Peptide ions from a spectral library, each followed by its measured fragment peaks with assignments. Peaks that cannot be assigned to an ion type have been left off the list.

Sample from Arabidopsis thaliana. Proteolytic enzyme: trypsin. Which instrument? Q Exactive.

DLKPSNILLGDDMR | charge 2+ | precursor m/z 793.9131
175.118 43 y1
201.123 50 a2
242.185 16 int. LK
299.135 25 int. PSN
306.159 262 y2
339.201 25 b3-H2O
412.219 27 int. PSNI
421.183 44 y3
525.302 19 int. PSNIL
593.232 53 y5
615.809 57 y11++
671.344 14 y12-NH3++
679.855 133 y12++
706.311 64 y6
736.394 44 y13++
785.399 48 parent-NH3++
819.399 110 y7
932.485 40 y8
1046.525 42 y9
1133.559 63 y10
1230.610 999 y11
Chance of being right: 0.99

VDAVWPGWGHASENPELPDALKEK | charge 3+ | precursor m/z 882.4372
159.090 94 imm(W)
215.101 130 b2
286.139 331 b3
357.215 90 a4
385.205 102 b4
404.247 36 y3
543.293 39 a5
571.287 79 b5
588.371 57 y5
606.276 43 int. PGWGHA
800.452 213 y7
867.936 56 y16++
913.535 63 y8
989.489 81 y18++
1028.997 120 y19-H2O++
1038.012 999 y19++
1131.051 411 y20++
1139.629 106 y10
1253.666 39 y11
1469.747 60 y13
1540.791 51 y14
Chance of being right: 0.99

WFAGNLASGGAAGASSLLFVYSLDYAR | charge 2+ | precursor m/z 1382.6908
159.091 69 imm(W)
175.118 136 y1
246.158 76 y2
306.158 69 a2
334.154 65 b2
356.191 65 int. AGNL
409.216 249 y3
524.241 178 y4
559.229 112 b5-NH3
637.328 68 y5
661.345 95 a6
672.314 140 b6-NH3
689.340 130 b6
724.358 330 y6
743.346 165 b7-NH3
760.374 103 b7
887.418 536 y7
986.485 400 y8
1014.465 89 b11-H2O
1103.525 123 b12
1133.556 493 y9
1231.598 71 b14
1246.643 330 y10
1359.720 163 y11
1446.763 241 y12
1533.782 563 y13
1661.839 848 y15
1732.881 640 y16
1859.927 239 b20-H2O
1917.962 651 y19
2004.981 999 y20
2076.023 784 y21
Chance of being right: 0.99

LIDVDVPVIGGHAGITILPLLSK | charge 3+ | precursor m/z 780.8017
187.108 81 int. DV-CO
197.129 65 int. VP
199.180 551 a2
211.144 63 int. LP
215.103 67 int. DV
227.175 244 b2
234.144 187 y2
328.186 59 int. IDV
330.129 214 int. DVD
342.202 224 b3
347.227 137 y3
556.298 89 b5
557.368 229 y5
670.440 73 y6
745.455 100 y15++
843.518 999 y17++
884.571 73 y8
893.052 142 y18++
950.564 201 y19++
1000.095 97 y20++
1057.610 429 y21++
1125.716 81 y11
1376.822 189 y14
1686.016 169 y17
Chance of being right: 0.99